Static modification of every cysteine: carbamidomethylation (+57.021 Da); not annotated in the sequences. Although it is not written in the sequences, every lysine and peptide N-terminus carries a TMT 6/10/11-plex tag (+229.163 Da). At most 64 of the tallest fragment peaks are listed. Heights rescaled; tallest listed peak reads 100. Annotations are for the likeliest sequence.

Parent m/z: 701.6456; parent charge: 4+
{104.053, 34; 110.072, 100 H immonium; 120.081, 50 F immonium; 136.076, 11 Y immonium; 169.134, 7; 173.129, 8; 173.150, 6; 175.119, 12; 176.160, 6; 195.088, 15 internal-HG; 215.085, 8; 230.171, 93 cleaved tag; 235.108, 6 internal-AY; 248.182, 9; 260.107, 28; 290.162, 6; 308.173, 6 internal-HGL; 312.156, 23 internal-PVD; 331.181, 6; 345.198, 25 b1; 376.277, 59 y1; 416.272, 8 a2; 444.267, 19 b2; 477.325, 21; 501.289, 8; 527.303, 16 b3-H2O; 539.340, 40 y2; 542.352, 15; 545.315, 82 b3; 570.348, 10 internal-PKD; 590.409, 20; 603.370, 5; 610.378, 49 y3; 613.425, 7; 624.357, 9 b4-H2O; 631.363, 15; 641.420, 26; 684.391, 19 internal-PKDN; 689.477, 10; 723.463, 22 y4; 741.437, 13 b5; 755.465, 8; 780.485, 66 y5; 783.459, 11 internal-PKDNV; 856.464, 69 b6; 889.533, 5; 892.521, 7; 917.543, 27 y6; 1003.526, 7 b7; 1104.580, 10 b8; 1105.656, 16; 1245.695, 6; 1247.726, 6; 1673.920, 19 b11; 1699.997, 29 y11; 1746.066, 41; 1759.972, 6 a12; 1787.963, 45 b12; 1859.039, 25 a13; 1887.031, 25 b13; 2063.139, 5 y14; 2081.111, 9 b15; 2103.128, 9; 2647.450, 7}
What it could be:
1. DVTPVDFTPKDNVHGLAYK (99%)
Molecular formula: C120[13C]12H206N27[15N]3O36 | Calculated monoisotopic mass: 2802.5525 Da | Mass error: +0.3 ppm | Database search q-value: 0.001 | From protein: G patch domain-containing protein 1 (GPATCH1, Q9BRR8) | Protein positions: 221-239 | Species: Homo sapiens | Precursor neutral mass: 2802.553 Da

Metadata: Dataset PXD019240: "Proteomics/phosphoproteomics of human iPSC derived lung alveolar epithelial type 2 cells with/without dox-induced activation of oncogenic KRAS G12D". Sample species: Homo sapiens. Sample details: strain: iPSC line with NKX2-1 GFP and SFTPC tdTomato reporters; material: iPSC-derived alveolar epithelial type 2 cells; genotype: doxycycline-inducible KRAS G12D in AAVS1; extract: whole proteome; tmt mix: doxycycline vs vehicle. Protein digestion was performed with trypsin. Acquisition instrument: Q Exactive HF-X. Multiply charged fragments may be listed at their singly charged m/z, since the data were charge-deconvoluted.